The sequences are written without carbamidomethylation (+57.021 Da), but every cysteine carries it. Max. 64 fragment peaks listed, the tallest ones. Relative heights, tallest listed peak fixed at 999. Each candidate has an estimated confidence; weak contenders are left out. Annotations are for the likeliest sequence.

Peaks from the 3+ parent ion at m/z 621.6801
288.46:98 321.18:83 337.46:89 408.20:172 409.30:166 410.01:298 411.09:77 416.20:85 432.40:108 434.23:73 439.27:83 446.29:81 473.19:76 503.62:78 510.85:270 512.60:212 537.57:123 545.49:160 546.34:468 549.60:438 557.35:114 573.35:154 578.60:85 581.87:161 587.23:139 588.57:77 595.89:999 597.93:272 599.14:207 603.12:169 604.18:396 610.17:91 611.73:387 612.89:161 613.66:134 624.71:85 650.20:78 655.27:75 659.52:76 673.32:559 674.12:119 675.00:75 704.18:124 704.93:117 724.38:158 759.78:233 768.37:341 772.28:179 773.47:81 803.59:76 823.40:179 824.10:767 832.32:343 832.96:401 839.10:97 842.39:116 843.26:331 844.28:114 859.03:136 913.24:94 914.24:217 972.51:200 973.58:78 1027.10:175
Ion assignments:
* 416.20 = y3 +LRK
* 673.32 = y6 +GAE
* 772.28 = y7 +V
* 843.26 = y8 +A
* 972.51 = y9 +E
* 704.18 = y13++
* 768.37 = y14++ +Q
* 832.32 = y15++ +Q
* 650.20 = b6
* 446.29 = b8++ +QI
* 510.85 = b9++ +E
* 546.34 = b10++ +A
* 595.89 = b11++ +V
* 624.71 = b12++ +G
* 724.38 = b14++ +AE
* 859.03 = b16++ +LR
* 655.27 = y6-H2O
* 674.12 = y6 13C
* 773.47 = y7 13C
* 844.28 = y8 13C
* 973.58 = y9 13C
Candidate peptides:
* AKQQGHQIEAVGAELRK (prob. 0.99)
Modifications: none
Theoretical neutral mass: 1862.0122 Da
Matched intensity: 40%
Protein match: Ketol-acid reductoisomerase (NADP(+)) (ilvC, A0A2T5IKW6)
Location: 306-322
Residues whose order the peaks leave open: A1-K2, G5-H6, Q7-I8, A13-E14, L15-R16

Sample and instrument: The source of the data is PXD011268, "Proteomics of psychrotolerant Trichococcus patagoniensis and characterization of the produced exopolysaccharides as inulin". The sample derives from Trichococcus patagoniensis. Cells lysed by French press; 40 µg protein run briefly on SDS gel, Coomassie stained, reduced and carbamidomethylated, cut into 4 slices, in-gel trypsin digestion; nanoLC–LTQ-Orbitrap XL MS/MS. Experimental condition: strain: DSM 18806T; material: cells; treatment: growth at 0 °C; extract: French press lysate, in-gel tryptic digest; fraction: gel slice c. For digestion, trypsin was used. The method of fragmentation was CID. Fragment tolerance: 0.5 m/z.